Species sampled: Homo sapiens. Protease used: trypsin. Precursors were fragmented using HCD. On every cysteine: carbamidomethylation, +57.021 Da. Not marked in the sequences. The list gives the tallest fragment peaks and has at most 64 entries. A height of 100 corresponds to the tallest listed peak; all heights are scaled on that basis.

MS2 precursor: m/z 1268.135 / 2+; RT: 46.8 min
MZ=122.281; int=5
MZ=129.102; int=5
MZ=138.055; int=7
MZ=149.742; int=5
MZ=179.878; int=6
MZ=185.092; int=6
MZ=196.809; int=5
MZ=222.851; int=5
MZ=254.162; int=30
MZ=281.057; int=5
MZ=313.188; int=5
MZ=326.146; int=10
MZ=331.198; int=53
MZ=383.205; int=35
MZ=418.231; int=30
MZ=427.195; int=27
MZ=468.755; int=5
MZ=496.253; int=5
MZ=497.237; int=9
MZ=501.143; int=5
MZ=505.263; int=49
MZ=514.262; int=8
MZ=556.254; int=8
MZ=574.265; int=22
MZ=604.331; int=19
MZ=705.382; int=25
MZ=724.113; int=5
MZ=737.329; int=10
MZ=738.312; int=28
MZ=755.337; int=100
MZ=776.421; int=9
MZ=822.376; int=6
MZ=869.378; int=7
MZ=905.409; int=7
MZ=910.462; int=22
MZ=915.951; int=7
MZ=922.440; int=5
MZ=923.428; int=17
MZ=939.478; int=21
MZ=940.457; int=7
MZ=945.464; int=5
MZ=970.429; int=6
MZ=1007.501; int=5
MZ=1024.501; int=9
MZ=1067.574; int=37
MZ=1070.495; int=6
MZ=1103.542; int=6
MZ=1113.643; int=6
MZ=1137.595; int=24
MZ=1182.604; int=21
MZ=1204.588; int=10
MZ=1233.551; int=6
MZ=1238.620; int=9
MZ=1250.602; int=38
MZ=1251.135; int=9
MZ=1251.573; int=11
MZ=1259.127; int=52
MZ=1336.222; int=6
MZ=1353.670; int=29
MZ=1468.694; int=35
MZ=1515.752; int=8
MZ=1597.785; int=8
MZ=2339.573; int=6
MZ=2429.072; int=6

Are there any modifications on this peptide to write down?
No reportable modification.

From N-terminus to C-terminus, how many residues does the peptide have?
Residues: 23.

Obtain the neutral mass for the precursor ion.
First m/z − 1.00728, then × 2: 2534.255 Da.

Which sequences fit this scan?
RPEPSTLENITDDKYATVSSPSK (firm, 99%)

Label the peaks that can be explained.
331.198 = y3, 418.231 = y4, 505.263 = y5, 604.331 = y6, 705.382 = y7, 776.421 = y8, 939.478 = y9, 1067.574 = y10, 1182.604 = y11, 254.162 = b2, 383.205 = b3, 910.462 = b8, 1024.501 = b9, 1137.595 = b10, 1353.670 = b12, 1468.694 = b13, 915.951 = b16^2, 129.102 = y1-H2O, 313.188 = y3-H2O, 1007.501 = b18-NH3^2, 1259.127 = precursor-H2O^2, 185.092 = internal PS